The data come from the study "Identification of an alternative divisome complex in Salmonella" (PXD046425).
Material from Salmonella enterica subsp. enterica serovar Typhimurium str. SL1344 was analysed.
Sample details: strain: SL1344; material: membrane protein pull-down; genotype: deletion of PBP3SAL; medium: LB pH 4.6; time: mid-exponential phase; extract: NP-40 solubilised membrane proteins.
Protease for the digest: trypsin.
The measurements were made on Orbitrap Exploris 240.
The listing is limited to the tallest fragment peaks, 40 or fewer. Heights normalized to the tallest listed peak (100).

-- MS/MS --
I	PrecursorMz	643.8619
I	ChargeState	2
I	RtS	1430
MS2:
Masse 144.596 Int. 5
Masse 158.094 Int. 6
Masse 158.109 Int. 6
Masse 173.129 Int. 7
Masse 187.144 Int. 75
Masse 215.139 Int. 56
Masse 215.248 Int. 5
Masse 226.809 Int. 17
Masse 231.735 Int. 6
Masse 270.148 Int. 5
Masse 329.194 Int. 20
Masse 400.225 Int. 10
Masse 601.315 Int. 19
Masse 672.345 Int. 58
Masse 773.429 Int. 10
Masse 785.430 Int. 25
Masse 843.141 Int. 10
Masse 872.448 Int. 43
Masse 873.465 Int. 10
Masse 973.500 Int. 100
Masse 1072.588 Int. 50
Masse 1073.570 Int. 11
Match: TLVTSLANSAPGR
Estimated confidence: weak, 45%
Competing matches: TLVTSIANSAPGR [weak, 45%]
The sequence fits with Ile and with Leu.
Assigned peaks (best match):
- 158.09: y1-NH3+
- 187.14: a2+
- 215.14: b2+
- 329.19: y3+
- 400.23: y4+
- 601.32: y6+
- 672.35: y7+
- 785.43: y8+
- 872.45: y9+
- 973.50: y10+
- 1072.59: y11+